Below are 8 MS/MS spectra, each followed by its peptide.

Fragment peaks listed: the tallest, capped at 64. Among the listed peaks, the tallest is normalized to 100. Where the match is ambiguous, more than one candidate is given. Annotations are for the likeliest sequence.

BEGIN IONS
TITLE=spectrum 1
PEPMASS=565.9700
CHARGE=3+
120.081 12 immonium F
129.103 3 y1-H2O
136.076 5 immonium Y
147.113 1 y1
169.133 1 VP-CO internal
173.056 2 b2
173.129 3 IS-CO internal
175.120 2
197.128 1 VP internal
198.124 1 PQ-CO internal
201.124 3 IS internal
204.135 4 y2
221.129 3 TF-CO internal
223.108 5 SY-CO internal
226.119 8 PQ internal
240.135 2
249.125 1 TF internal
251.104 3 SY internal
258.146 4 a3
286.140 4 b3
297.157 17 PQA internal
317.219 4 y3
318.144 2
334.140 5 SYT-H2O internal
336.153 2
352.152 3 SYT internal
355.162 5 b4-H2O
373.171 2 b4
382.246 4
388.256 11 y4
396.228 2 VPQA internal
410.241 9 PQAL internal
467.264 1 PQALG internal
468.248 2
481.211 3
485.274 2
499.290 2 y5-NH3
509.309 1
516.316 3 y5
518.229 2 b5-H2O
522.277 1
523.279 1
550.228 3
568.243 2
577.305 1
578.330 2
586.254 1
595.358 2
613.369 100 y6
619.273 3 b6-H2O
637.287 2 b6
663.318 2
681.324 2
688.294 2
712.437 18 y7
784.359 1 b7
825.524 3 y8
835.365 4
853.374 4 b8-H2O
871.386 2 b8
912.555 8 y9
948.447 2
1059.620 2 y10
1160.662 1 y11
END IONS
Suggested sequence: DGISYTFSIVPQALGK
Assignment confidence: 0.99
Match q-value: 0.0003

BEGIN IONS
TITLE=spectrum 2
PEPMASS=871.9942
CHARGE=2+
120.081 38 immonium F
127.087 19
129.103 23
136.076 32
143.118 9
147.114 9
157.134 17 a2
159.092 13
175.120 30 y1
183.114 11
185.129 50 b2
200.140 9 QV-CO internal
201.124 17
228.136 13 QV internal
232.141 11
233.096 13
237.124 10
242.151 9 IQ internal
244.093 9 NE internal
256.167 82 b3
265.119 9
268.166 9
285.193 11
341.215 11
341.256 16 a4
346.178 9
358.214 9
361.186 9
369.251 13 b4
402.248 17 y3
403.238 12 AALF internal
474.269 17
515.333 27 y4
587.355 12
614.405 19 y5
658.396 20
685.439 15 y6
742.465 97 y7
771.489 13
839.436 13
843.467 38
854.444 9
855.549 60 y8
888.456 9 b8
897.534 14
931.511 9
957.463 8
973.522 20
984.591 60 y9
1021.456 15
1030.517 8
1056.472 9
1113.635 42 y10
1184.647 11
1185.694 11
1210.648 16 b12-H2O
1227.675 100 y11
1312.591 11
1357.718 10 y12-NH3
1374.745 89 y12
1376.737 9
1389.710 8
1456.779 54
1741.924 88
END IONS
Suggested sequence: LAALFNEELGAVIQVR
Assignment confidence: 0.99
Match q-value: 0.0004 | From protein: Phosphoribosylformylglycinamidine synthase (purL, A0AAW6NS04) | Species: Enterobacter cloacae

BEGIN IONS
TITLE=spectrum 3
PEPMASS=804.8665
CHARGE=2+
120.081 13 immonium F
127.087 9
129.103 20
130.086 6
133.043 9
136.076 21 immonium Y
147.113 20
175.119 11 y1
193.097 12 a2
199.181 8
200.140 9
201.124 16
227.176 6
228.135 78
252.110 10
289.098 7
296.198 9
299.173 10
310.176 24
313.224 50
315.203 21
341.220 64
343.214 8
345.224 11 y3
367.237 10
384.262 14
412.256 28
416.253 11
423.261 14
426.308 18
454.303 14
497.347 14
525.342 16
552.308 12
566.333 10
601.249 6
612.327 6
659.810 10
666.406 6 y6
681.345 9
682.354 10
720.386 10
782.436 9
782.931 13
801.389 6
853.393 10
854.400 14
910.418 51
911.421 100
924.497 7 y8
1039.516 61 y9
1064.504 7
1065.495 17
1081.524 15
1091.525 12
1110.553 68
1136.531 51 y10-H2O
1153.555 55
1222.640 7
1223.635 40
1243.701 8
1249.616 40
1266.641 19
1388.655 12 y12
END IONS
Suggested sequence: GYSFDDEEHALGLR
Assignment confidence: 0.90
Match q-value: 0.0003

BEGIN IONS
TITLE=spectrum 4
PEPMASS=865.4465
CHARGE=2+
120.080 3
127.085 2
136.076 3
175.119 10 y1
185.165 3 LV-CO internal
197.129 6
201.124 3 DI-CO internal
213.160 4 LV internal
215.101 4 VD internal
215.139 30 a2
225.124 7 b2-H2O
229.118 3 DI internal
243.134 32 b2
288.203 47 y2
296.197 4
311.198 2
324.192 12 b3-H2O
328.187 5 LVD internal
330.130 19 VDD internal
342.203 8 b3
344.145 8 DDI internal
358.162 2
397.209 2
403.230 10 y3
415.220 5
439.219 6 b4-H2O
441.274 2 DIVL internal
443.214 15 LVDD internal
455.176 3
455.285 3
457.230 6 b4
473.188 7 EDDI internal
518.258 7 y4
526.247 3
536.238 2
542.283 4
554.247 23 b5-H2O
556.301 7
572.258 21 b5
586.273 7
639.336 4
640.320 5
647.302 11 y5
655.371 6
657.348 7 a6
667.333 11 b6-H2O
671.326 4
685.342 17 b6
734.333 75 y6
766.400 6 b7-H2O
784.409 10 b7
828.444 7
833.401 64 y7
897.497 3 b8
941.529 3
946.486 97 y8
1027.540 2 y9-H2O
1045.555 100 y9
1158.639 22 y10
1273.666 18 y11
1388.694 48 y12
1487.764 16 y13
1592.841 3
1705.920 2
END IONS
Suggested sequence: ELVDDIVLVSEDDIR
Assignment confidence: 0.99
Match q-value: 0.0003

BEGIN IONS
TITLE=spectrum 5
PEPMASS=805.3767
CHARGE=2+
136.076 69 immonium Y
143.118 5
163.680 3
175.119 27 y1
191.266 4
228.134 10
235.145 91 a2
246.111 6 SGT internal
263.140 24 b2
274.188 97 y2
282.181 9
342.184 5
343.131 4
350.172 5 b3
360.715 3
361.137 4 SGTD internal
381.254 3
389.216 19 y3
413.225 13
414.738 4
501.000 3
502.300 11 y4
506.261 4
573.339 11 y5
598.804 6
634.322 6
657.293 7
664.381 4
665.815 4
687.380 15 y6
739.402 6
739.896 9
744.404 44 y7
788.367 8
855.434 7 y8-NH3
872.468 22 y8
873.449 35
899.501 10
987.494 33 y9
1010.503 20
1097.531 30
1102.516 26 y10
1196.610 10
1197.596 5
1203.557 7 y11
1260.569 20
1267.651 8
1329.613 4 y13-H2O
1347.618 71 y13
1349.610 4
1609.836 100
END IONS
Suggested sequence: YVSGTDDQGNAIDVR
Assignment confidence: 0.99
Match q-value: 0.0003 | From protein: Fructuronate reductase (HWQ14_12440, A0A7H8UG42) | Species: Enterobacter cloacae

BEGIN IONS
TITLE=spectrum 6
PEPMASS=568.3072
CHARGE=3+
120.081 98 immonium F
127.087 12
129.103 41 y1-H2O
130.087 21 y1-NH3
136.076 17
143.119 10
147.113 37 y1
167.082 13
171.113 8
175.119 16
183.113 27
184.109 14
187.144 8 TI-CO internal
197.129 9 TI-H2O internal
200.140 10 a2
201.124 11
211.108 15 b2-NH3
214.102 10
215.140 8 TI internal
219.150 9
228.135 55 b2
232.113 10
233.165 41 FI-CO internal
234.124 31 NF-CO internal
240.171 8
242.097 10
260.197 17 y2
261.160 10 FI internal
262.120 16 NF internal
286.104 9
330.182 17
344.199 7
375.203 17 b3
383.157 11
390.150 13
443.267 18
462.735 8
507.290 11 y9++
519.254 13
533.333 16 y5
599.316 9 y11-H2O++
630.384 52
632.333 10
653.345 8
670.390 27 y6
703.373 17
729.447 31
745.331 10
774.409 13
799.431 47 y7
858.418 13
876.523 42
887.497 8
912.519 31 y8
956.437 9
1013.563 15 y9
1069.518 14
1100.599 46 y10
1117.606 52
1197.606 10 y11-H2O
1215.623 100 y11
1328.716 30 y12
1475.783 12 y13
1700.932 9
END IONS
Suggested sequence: INFIDSTIEHTTALK
Assignment confidence: 0.99
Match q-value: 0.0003 | From protein: Uncharacterized protein (HWQ14_14500, A0A7H8UG22) | Species: Enterobacter cloacae

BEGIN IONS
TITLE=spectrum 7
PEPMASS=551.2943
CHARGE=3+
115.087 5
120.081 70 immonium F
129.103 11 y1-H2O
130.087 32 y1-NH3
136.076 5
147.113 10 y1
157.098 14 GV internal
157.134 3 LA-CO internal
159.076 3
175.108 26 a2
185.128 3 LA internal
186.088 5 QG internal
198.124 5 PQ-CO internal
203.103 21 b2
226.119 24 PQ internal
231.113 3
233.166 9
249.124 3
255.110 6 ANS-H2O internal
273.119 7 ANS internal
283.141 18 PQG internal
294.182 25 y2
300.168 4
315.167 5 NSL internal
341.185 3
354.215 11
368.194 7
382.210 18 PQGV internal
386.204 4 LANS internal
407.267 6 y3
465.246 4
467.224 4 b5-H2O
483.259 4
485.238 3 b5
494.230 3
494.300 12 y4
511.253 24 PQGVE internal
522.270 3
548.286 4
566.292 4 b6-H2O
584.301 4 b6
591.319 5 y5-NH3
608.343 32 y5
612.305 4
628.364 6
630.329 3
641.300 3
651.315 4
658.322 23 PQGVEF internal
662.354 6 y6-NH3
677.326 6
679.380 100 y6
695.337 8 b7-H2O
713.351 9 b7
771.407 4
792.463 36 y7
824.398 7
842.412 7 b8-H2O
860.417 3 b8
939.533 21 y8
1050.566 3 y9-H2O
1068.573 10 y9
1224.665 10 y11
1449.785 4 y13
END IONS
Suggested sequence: TTPQGVEFLANSLFK
Assignment confidence: 0.99
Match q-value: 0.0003

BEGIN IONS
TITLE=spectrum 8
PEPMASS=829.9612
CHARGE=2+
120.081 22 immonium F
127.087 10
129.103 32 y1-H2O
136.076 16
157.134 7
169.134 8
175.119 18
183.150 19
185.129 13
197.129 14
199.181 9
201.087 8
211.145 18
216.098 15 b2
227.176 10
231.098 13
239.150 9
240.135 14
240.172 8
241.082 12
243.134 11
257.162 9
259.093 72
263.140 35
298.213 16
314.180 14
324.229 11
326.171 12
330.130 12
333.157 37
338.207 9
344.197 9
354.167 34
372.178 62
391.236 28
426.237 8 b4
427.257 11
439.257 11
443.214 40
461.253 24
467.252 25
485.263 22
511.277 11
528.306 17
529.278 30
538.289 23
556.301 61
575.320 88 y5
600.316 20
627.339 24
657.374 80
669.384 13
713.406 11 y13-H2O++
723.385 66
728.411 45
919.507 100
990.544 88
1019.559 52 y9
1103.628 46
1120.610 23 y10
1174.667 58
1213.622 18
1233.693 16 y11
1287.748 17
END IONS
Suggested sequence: TNPLLTPFSLPPFSK
Assignment confidence: 0.90
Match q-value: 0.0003

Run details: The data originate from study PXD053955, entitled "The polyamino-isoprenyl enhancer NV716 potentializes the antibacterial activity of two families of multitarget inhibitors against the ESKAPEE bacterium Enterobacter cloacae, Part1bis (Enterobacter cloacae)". In terms of species, the sample is from Enterobacter cloacae. Proteins were subjected to digestion with trypsin. Acquisition was done on Q Exactive Plus. Peaks come from MaxQuant's processed lists, in which most multiply charged fragments are given as 1+.